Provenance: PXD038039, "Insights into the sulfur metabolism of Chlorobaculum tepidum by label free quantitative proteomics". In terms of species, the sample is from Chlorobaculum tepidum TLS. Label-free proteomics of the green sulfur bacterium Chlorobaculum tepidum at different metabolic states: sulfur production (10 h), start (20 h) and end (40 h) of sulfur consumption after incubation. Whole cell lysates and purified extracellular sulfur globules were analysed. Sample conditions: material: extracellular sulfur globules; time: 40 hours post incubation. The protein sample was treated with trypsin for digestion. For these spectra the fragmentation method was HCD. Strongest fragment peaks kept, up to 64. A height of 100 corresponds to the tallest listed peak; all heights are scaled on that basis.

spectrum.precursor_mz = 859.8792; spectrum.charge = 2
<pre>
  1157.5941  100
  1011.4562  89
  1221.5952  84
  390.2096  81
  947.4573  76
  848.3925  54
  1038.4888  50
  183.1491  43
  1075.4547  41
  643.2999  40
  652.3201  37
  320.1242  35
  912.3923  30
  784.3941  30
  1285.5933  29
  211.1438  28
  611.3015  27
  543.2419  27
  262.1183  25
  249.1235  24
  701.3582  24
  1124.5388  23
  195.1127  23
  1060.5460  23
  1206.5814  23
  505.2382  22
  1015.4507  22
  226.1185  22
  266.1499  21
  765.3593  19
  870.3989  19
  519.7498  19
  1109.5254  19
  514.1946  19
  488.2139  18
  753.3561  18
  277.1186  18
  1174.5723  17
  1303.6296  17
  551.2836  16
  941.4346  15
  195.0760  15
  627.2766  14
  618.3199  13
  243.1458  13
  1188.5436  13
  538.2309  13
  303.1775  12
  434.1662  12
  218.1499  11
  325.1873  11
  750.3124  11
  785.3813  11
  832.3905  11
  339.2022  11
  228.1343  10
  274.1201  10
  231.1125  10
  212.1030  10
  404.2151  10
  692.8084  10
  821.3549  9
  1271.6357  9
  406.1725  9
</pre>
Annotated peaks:
y3	303.1775
b3	320.1242
int(NPL)	325.1873
y4	390.2096
a4	406.1725
b4	434.1662
y5-NH3	488.2139
y5	505.2382
b5-NH3	514.1946
y9++	538.2309
y11-CH4SO++	611.3015
y6	618.3199
b6-NH3	627.2766
y11++	643.2999
y7-CH4SO	701.3582
y7	765.3593
y8-CH4SO	848.3925
y8	912.3923
y9-CH4SO	1011.4562
y9	1075.4547
y10-CH4SO	1124.5388
y10	1188.5436
y11-CH4SO	1221.5952
y11	1285.5933
Assignment: DGFNPLYM(+15.99)M(+15.99)LDSGAR
Certainty: very high, 99%
Alternatives: none
Monoisotopic mass: 1717.7440 Da | Matched intensity: 45% | Backbone bonds with an ion: 10 of 14 | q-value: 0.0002 | From protein: DNA-directed RNA polymerase subunit beta' (rpoC, Q8KG14) | Position in protein: 764-778 | Measured neutral mass: 1717.744 Da